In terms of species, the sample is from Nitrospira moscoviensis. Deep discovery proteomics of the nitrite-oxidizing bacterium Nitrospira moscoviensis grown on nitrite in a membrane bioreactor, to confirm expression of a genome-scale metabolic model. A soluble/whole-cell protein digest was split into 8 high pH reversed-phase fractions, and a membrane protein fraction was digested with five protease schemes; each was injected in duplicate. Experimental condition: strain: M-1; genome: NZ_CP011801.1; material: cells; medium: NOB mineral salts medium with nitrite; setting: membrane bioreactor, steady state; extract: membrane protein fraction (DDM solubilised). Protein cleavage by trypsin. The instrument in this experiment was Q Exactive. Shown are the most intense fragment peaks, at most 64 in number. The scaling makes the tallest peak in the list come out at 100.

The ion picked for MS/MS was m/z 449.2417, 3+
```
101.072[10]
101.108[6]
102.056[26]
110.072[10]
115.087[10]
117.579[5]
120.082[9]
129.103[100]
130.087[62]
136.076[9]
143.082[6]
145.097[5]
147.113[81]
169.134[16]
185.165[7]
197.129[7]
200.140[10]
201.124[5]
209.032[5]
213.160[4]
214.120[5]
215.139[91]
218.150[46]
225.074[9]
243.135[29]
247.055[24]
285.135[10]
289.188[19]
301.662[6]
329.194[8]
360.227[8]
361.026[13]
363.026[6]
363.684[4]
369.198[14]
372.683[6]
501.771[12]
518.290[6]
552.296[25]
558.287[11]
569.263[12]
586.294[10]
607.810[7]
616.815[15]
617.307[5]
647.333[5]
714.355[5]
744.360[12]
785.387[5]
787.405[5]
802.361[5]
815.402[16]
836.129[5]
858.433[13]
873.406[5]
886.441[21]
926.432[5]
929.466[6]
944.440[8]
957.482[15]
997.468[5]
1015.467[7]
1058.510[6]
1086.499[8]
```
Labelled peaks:
  147.11 y1 +K
  218.15 y2 +A
  289.19 y3 +A
  145.10 y3(2+)
  360.23 y4 +A
  518.29 y6 +SA
  647.33 y7 +E
  501.77 y10(2+) +ARQ
  552.30 y11(2+) +T
  616.82 y12(2+) +E
  243.14 b2 +LE
  129.10 y1-H2O
  130.09 y1-NH3
  200.14 y2-H2O
  201.12 y2-NH3
  607.81 y12-H2O(2+)
  215.14 a2
  115.09 int. AA-CO
  143.08 int. AA
  214.12 int. AAA
  329.19 int. TAR
  101.07 immonium Q
  101.11 immonium K
  102.06 immonium E
Leading candidate: LETARQESAAAAK
Est. probability: 99%
Modifications: none
Chemical formula: C55H96N18O21
Calculated mass: 1344.6997 Da
Cleavages seen: 9 of 12
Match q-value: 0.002
Organism: Nitrospira moscoviensis
Order taken from the database: A4-Q6, S8-A9